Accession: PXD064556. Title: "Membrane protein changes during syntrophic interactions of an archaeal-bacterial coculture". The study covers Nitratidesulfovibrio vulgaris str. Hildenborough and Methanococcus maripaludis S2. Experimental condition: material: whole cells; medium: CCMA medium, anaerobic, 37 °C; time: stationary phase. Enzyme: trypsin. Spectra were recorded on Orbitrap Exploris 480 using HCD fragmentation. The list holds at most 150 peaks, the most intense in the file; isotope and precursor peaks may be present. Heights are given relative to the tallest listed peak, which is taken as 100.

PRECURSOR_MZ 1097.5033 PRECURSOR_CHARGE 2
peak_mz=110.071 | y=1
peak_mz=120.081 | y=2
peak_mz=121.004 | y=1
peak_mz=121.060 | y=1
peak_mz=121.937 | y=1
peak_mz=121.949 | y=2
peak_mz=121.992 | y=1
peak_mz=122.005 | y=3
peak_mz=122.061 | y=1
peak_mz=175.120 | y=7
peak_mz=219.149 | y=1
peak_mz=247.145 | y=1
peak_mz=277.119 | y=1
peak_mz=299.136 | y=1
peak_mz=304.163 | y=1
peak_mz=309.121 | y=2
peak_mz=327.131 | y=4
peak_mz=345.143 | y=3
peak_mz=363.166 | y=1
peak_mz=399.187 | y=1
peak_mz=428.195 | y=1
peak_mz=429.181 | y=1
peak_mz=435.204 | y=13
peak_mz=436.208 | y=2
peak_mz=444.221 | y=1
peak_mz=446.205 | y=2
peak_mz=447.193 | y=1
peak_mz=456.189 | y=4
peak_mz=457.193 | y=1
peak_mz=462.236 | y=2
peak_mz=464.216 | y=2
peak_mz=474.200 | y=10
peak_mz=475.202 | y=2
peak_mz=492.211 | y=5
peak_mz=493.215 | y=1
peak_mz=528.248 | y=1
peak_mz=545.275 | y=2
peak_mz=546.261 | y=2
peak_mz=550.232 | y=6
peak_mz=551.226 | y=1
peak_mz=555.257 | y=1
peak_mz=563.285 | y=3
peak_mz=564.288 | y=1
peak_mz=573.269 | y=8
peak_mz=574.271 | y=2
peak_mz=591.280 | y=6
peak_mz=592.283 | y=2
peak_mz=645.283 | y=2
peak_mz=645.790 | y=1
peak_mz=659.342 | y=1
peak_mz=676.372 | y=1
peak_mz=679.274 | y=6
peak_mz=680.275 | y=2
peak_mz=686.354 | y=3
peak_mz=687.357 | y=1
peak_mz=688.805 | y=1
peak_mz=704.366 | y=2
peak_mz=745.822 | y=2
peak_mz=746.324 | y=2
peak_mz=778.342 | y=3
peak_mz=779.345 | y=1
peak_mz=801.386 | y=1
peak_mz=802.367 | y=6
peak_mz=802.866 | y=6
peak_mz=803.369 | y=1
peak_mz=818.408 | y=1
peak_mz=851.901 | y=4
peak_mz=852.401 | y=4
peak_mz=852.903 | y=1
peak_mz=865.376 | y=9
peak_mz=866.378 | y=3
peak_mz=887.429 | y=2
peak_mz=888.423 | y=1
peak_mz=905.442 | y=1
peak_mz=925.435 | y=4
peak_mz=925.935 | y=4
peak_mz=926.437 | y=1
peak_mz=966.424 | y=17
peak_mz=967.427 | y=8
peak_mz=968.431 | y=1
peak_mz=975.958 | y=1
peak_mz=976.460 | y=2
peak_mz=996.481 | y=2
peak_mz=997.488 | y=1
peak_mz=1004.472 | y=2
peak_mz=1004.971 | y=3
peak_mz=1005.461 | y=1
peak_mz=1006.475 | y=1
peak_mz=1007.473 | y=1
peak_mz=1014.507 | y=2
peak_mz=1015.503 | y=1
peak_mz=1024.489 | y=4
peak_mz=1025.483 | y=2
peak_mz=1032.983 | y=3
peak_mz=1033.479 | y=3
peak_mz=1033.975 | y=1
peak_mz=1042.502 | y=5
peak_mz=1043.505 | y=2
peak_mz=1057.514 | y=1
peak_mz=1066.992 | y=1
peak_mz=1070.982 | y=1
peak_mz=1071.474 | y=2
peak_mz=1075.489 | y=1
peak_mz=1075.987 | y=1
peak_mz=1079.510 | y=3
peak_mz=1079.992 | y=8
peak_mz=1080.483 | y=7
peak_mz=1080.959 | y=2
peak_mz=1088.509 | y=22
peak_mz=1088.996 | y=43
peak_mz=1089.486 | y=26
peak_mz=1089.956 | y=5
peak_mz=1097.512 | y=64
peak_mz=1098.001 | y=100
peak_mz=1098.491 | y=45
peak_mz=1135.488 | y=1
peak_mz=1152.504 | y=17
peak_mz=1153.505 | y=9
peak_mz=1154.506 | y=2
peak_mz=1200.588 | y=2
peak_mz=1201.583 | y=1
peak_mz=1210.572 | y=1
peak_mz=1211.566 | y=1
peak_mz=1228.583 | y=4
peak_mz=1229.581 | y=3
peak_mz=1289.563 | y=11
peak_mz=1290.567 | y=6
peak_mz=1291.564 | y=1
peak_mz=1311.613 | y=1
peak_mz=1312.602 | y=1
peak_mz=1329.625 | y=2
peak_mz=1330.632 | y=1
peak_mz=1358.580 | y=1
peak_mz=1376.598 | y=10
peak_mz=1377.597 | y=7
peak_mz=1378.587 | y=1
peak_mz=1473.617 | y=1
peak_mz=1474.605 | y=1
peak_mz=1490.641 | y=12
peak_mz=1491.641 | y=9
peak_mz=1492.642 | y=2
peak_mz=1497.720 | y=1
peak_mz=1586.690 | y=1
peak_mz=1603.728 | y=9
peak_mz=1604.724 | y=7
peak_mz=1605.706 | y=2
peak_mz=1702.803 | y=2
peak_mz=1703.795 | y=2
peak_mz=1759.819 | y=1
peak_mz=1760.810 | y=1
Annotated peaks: y1 +R at 175.120; y2 +E at 304.163; y3 +M at 435.204; y4 +D at 550.232; y5 +E at 679.274; y6 +V at 778.342; y7 +S at 865.376; y8 +T at 966.424; y9 +W at 1152.504; y10 +H at 1289.563; y10^2 at 645.283; y11 +S at 1376.598; y11^2 at 688.805; y12 +N at 1490.641; y12^2 at 745.822; y13 +L at 1603.728; y13^2 at 802.367; y14 +V at 1702.803; y14^2 at 851.901; y15^2 +F at 925.435; y16^2 +T at 975.958; y17^2 +G at 1004.472; y18^2 +G at 1032.983; b4 at 345.143; b5 +F at 492.211; b6 +V at 591.280; b7 +L at 704.366; b8 +N at 818.408; b9 +S at 905.442; b10 +H at 1042.502; b11 +W at 1228.583; b12 +T at 1329.625; y9-17 at 1135.488; y11-18 at 1358.580; y12-17 at 1473.617; y13-17 at 1586.690; b4-18 at 327.131; b5-18 at 474.200; b6-18 at 573.269; b7-18 at 686.354; b8-17 at 801.386; b9-18 at 887.429; b10-18 at 1024.489; b11-18 at 1210.572; b12-18 at 1311.613; b14-18 at 1497.720; a5 at 464.216; a6 at 563.285; a7 at 676.372; a10 at 1014.507; a11 at 1200.588; precursor-17^2 at 1088.996; internal FV-28 at 219.149; internal FV at 247.145; internal GGTF at 363.166; Imm-H at 110.071; Imm-F at 120.081; y3 M+1 at 436.208; b5-18 M+1 at 475.202; b5 M+1 at 493.215; a6 M+1 at 564.288; b6-18 M+1 at 574.271; b6 M+1 at 592.283; y10^2 M+1 at 645.790; y5 M+1 at 680.275; b7-18 M+1 at 687.357; y12^2 M+1 at 746.324; y6 M+1 at 779.345; y13^2 M+1 at 802.866; y13^2 M+2 at 803.369; y14^2 M+1 at 852.401; y14^2 M+2 at 852.903; y7 M+1 at 866.378; y15^2 M+1 at 925.935; y15^2 M+2 at 926.437; y8 M+1 at 967.427; y8 M+2 at 968.431; y16^2 M+1 at 976.460; y17^2 M+1 at 1004.971; a10 M+1 at 1015.503; y18^2 M+1 at 1033.479; y18^2 M+2 at 1033.975; b10 M+1 at 1043.505; y9 M+1 at 1153.505; y9 M+2 at 1154.506; a11 M+1 at 1201.583; b11-18 M+1 at 1211.566; b11 M+1 at 1229.581; y10 M+1 at 1290.567; y10 M+2 at 1291.564; b12 M+1 at 1330.632; y11 M+1 at 1377.597; y12 M+1 at 1491.641; y12 M+2 at 1492.642; y13 M+1 at 1604.724; y14 M+1 at 1703.795
Best hit: EGGTFVLNSHWTSVEDMER
Confidence: 99%
Elemental formula: C94H140N26O33S; Calculated monoisotopic mass: 2192.9797 Da; Precursor mass error: +5.6 ppm; Explained intensity: 53%; Bonds covered: 18 of 18; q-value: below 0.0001; Protein: Pyruvate:ferredoxin oxidoreductase (poR, Q726T1); Position in protein: 505-523; Species: Nitratidesulfovibrio vulgaris; Measured neutral mass: 2192.992 Da